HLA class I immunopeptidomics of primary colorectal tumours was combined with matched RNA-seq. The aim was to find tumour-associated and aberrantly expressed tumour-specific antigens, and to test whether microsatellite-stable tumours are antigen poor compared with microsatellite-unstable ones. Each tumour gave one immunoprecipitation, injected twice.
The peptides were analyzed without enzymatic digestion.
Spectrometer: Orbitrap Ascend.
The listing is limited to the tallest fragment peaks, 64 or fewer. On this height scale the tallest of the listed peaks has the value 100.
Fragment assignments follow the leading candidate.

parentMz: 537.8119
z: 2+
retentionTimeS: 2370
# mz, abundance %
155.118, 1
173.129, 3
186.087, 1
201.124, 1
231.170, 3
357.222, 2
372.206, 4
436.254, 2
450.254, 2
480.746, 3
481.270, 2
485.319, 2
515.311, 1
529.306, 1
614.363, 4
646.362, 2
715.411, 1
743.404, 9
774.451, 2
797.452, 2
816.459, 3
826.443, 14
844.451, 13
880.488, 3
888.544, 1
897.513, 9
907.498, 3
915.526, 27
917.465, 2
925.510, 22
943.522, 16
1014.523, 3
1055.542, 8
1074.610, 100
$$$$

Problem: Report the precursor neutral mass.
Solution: The m/z less the proton mass (1.00728), all multiplied by 2, is 1073.609 Da.

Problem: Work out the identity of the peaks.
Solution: y2 (231.170); b3 (357.222); b4 (485.319); b5 (614.363); b6 (743.404); b6 2+ (372.206); b7 (844.451); b8 (943.522); b7-H2O (826.443); b8-H2O (925.510); a6 (715.411); a7 (816.459); a8 (915.526); parent (1074.610)

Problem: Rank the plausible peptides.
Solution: RLSKEETVL - 99%

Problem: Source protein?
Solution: Dolichyl-diphosphooligosaccharide--protein glycosyltransferase subunit 2 (RPN2, P04844), residues 151 to 159.

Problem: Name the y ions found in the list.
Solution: y2.

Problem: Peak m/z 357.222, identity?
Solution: m/z 357.222 is identified as b3, representing the first 3 residues (RLS), charge 1+.

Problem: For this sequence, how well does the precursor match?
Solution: Theoretical m/z = 537.8113, thus error = +1.1 ppm.